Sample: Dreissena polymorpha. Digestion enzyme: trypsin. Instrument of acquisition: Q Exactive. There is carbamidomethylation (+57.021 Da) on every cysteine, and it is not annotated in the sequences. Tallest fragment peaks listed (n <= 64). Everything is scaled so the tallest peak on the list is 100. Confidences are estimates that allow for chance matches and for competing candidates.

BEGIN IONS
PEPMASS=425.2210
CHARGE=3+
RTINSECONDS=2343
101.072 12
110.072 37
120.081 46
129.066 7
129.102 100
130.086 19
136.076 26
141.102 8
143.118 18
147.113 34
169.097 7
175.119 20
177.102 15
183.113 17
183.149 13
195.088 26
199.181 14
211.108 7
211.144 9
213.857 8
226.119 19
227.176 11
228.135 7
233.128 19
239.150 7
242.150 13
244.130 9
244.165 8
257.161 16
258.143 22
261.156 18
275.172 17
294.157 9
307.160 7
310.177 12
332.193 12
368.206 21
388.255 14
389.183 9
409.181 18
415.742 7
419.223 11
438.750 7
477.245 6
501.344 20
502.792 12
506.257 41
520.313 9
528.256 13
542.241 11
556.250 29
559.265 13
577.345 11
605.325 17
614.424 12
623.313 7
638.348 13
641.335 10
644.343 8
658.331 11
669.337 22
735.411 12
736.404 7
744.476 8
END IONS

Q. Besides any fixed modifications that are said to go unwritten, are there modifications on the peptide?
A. No, there is none to report.

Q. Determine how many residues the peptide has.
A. Length: 12 residues.

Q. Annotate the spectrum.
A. 147.113 y1; 261.156 y2; 332.193 y3; 419.223 y4; 506.257 y5; 605.325 y6; 195.088 b2; 294.157 b3; 409.181 b4; 556.250 b5; 669.337 b6; 129.102 y1-H2O; 130.086 y1-NH3; 244.130 y2-NH3; 528.256 a5; 110.072 imm H; 120.081 imm F

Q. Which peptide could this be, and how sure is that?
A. {"GHVDFLVSSANK": "high"}

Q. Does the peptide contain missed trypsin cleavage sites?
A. The peptide contains none.